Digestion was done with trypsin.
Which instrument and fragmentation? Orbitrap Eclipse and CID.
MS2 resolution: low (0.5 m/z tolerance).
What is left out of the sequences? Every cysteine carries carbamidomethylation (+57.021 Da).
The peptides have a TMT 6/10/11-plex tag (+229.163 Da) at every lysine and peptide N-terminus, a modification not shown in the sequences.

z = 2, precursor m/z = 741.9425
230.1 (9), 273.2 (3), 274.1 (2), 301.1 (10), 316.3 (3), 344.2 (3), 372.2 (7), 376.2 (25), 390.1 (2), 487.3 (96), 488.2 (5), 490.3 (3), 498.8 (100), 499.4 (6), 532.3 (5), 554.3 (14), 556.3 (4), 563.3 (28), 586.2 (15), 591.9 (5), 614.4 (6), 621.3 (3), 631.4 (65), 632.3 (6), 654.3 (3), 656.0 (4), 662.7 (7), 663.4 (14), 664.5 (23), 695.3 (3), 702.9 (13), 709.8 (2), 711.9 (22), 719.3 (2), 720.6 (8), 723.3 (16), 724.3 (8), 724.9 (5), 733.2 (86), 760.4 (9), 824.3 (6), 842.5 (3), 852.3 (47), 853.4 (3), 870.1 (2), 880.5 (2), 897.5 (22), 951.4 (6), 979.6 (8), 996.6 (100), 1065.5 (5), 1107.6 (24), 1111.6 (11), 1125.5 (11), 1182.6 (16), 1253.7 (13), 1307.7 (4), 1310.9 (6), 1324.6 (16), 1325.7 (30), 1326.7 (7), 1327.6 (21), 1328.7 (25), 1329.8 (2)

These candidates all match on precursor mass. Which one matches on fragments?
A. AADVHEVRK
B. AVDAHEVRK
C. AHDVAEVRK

A
Looking at matched b and y ions, we get 20 for A, 14 for B and 12 for C.

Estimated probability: 0.99
Fragment ions:
  273.2 a1
  301.1 b1
  344.2 a2
  372.2 b2
  376.2 y1
  487.3 b3
  488.2 b3 iso1
  498.8 y6 2+
  532.3 y2
  554.3 b8 2+
  556.3 y7 2+
  586.2 b4
  591.9 y8 2+
  614.4 y3-NH3
  631.4 y3
  632.3 y3 iso1
  695.3 a5
  723.3 b5
  724.3 b5 iso1
  733.2 p-H2O 2+
  760.4 y4
  852.3 b6
  853.4 b6 iso1
  880.5 y5-NH3
  897.5 y5
  951.4 b7
  979.6 y6-NH3
  996.6 y6
  1107.6 b8
  1111.6 y7
  1182.6 y8